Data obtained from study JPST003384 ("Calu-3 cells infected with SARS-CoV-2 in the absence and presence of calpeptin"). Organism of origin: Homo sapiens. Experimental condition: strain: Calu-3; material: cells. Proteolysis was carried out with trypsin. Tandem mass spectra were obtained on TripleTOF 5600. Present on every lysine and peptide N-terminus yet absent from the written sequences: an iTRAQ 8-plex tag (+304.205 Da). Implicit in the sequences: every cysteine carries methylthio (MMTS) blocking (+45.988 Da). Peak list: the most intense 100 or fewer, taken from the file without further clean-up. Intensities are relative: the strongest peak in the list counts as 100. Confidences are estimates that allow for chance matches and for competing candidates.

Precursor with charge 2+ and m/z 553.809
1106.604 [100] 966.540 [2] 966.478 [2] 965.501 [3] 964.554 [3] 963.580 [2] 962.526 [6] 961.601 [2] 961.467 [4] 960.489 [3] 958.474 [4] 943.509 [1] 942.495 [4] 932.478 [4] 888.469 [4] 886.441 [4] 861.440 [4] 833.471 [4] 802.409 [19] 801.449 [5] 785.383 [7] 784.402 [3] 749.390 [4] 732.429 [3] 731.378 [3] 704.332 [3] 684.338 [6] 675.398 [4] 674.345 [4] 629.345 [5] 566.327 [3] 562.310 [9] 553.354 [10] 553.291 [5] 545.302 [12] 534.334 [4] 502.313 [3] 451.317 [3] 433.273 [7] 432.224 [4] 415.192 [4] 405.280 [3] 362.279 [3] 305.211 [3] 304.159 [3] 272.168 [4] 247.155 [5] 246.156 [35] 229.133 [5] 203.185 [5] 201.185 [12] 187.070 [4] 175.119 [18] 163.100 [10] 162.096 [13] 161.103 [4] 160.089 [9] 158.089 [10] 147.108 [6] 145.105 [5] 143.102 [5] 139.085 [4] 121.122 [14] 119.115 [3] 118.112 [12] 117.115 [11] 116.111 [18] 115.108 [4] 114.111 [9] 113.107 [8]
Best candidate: QELGEAR 0.99
Modified residues: only the fixed ones | Molecular formula: C39[13C]7H79N14[15N]O16 | Calculated mass: 1105.6034 Da | Matched intensity: 57% | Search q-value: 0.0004 | Source protein: Prefoldin subunit 6 (PFDN6, O15212) | Location: 67-73 | Taxon: Homo sapiens | Precursor neutral mass: 1105.603 Da | Residues whose order the peaks leave open: none
Fragment ions: 113.107: reporter ion | 114.111: reporter ion | 115.108: reporter ion | 116.111: reporter ion | 117.115: reporter ion | 118.112: reporter ion | 119.115: reporter ion | 121.122: reporter ion | 158.089: y1-NH3 | 175.119: y1 | 229.133: y2-NH3 | 246.156: y2 | 305.211: cleaved tag | 405.280: a1 | 415.192: y4-NH3 | 432.224: y4 | 433.273: b1 | 545.302: y5 | 562.310: b2 | 674.345: y6 | 675.398: b3 | 732.429: b4 | 1106.604: precursor